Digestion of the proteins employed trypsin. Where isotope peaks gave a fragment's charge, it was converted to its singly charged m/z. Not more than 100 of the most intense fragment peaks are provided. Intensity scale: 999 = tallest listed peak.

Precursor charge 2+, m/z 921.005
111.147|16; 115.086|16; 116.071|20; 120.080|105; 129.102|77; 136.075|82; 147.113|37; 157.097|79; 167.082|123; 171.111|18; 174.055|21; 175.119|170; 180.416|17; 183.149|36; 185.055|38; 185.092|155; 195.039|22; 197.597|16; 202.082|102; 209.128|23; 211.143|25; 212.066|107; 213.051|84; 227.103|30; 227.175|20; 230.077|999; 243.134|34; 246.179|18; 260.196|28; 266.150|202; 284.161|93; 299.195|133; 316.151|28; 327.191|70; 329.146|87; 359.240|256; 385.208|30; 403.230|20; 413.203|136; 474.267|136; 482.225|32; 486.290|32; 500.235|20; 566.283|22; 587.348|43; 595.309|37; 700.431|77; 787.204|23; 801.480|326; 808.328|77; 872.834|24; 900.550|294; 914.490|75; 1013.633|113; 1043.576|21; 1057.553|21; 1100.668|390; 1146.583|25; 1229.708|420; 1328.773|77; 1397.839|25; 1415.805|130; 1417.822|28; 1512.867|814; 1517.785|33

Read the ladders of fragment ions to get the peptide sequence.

Since the precursor at m/z 921.005 has charge 2+, its neutral mass is 1839.995 Da.

y series, read from the C-terminus, beginning at water plus a proton (19.018):
y1 175.119: +156.101 = R
y3 359.240: +184.121 = perhaps A + L/I (order unknown)
y4 474.267: +115.027 = D
y5 587.348: +113.081 = L/I
y6 700.431: +113.083 = L/I
y7 801.480: +101.049 = T
y8 900.550: +99.070 = V
y9 1013.633: +113.083 = L/I
y10 1100.668: +87.035 = S
y11 1229.708: +129.040 = E
y12 1328.773: +99.065 = V
y13 1415.805: +87.032 = S
y14 1512.867: +97.062 = P
Last y -> MH+ (whole peptide): 328.14 = a gap, not read here

The b series goes from the N-terminus, and its starting value is a proton (1.007):
b2 230.077: +229.070 = perhaps D + N (order unknown)
b3 329.146: +99.069 = V

The steps fix [gap 229.070]VPSVESLVTLLD[gap 184.121]R, where a mass stands for residues that they leave open. L is written for L/I.

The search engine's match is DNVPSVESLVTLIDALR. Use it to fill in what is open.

229.070 = DN (calculated 229.070)
184.121 = AL (calculated 184.121)
Calculated mass 1839.994 Da; observed 1839.995 Da.

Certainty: 0.99
Peaks accounted for:
175.119	y1
359.240	y3
474.267	y4
587.348	y5
700.431	y6
801.480	y7
900.550	y8
1013.633	y9
1100.668	y10
1229.708	y11
1328.773	y12
1415.805	y13
1512.867	y14
230.077	b2
329.146	b3
212.066	b2-H2O
213.051	b2-NH3
202.082	a2
157.097	internal PS-CO
167.082	internal PS-H2O
185.092	internal PS
227.175	internal LI
266.150	internal VPS-H2O
284.161	internal VPS
316.151	internal SVE
413.203	internal PSVE
500.235	internal PSVES